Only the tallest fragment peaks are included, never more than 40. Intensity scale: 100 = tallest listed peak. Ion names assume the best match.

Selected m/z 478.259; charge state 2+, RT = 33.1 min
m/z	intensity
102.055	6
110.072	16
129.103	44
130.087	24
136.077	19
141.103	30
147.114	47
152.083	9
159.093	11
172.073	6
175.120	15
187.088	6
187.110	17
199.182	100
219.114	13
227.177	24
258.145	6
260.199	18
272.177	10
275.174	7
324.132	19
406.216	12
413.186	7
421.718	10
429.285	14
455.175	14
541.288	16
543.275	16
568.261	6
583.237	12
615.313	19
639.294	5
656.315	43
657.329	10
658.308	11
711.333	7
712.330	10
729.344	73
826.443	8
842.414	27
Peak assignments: 147.114 (y1 +K), 275.174 (y2 +Q), 406.216 (y3 +M), 543.275 (y4 +H), 658.308 (y5 +D), 729.344 (y6 +A), 421.718 (y7^2 +L), 227.177 (b2 +LL), 129.103 (y1-H2O), 130.087 (y1-NH3), 258.145 (y2-NH3), 711.333 (y6-H2O), 199.182 (a2), 324.132 (int. ADH), 455.175 (int. ADHM), 110.072 (imm H)
Interpretation: LLADHMQK
How sure: 0.99
Also possible: none
Chemical formula: C41H70N12O12S
Monoisotopic mass: 954.4957 Da
Explained intensity: 56%
Order not fixed by the main ion series: none

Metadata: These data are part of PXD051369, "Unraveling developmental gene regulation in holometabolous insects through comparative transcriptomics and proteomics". The sample was obtained from Bombyx mori. Conditions of this sample: material: whole animal; time: egg, freshly laid (white); stage: egg. The proteins had been digested by trypsin. The fragmentation method was HCD, and the measurements were made on Orbitrap Exploris 480.